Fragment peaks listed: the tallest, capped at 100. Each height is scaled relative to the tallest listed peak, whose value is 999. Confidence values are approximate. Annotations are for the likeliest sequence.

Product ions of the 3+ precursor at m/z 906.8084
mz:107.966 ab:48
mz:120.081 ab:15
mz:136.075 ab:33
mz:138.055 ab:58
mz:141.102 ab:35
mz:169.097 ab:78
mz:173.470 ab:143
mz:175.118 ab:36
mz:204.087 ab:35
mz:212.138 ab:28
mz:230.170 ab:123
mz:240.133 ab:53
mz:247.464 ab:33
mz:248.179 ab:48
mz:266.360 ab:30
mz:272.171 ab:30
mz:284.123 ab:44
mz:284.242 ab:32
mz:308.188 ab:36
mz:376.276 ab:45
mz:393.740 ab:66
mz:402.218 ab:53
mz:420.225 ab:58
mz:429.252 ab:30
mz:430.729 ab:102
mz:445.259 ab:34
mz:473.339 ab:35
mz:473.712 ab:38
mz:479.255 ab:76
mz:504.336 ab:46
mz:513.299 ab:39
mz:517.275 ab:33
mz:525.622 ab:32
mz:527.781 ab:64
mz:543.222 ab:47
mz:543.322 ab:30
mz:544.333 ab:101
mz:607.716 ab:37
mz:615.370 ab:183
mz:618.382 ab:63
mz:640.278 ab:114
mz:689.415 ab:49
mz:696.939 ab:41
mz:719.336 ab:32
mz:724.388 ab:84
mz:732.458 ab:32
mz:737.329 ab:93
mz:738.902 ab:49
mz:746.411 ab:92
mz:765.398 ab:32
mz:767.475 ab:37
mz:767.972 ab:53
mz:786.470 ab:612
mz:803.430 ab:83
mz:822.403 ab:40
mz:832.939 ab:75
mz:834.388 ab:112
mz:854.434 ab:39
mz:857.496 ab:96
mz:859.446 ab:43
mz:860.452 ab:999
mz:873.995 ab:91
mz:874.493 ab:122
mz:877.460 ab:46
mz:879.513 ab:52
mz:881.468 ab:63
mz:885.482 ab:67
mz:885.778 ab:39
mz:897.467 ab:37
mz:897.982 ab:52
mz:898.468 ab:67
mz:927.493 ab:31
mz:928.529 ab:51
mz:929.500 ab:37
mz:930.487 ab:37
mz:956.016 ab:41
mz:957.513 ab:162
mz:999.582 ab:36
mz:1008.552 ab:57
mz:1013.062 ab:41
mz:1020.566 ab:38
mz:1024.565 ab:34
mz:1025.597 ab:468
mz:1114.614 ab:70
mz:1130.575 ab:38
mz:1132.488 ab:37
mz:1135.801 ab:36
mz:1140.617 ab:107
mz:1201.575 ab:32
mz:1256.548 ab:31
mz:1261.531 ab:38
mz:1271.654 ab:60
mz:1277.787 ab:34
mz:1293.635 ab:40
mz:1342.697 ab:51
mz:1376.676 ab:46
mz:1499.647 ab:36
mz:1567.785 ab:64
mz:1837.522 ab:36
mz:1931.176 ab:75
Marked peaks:
504.336	y2+
618.382	y3+
689.415	y4+
786.470	y5+
393.740	y5++
857.496	y6+
429.252	y6++
928.529	y7+
1025.597	y8+
513.299	y8++
1140.617	y9+
1271.654	y10+
1342.697	y11+
1567.785	y13+
832.939	y14++
881.468	y15++
445.259	b3+
544.333	b4+
615.370	b5+
746.411	b6+
803.430	b7+
860.452	b8+
957.513	b9+
1008.552	y8-NH3+
141.102	int. PA-CO
169.097	int. PA
240.133	int. PAA
284.123	int. DPA
420.225	int. PPPQ
517.275	int. PPPPQ
543.222	int. PQAMD
640.278	int. PPQAMD
230.170	cleaved tag
Proposed peptides:
#1 [TMT6plex]-GSAVAMGGPPPPQAMDPAAPANK[TMT6plex]Q	99%
PTMs: a TMT 6/10/11-plex tag on the N-terminus and a TMT 6/10/11-plex tag on K23; Monoisotopic mass: 2717.4035 Da; Mass error: -0.0 ppm; Share of listed intensity explained: 57%; Bond coverage: 19 of 23; Neutral mass: 2717.403 Da

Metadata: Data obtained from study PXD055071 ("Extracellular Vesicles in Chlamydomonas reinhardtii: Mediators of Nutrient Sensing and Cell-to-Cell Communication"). Source organism: Chlamydomonas reinhardtii. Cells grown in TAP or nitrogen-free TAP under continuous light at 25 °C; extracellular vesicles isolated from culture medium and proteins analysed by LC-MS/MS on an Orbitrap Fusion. Recorded for this sample: material: extracellular vesicles from culture medium. Protein digestion was performed with trypsin. Run on Orbitrap Fusion, fragmented with HCD.